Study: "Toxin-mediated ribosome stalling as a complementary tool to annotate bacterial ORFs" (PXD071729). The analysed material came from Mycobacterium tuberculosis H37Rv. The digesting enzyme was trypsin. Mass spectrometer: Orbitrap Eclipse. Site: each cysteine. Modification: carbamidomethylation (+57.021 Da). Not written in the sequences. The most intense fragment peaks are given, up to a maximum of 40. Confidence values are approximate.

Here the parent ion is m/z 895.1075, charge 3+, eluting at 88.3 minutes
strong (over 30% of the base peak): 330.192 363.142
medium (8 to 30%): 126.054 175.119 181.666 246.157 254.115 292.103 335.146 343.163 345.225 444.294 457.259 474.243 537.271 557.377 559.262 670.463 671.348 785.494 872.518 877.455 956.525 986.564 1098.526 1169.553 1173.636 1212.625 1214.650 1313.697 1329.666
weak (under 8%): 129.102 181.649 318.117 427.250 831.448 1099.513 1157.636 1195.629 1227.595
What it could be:
1. [+42.0106]-TQAATRPTNDAGQDGGNNSDILVVAR 99%
Modified residues: acetylation on the N-terminus
Chemical formula: C108H179N37O43
Calculated mass: 2682.2957 Da
Mass error: +1.8 ppm
Organism: Mycobacterium tuberculosis
Measured neutral mass: 2682.301 Da
Order not shown by the fragments: T1-A3, A4-R6, P7-D10, G12-Q13, G16-N17
Fragment matches: 175.119 -> y(1), 246.157 -> y(2), 254.115 -> b(2)-H2O, 343.163 -> b(3), 345.225 -> y(3), 444.294 -> y(4), 557.377 -> y(5), 670.463 -> y(6), 671.348 -> b(6), 785.494 -> y(7), 872.518 -> y(8), 986.564 -> y(9), 1098.526 -> b(10), 1157.636 -> y(11), 1169.553 -> b(11), 1214.650 -> y(12), 1329.666 -> y(13)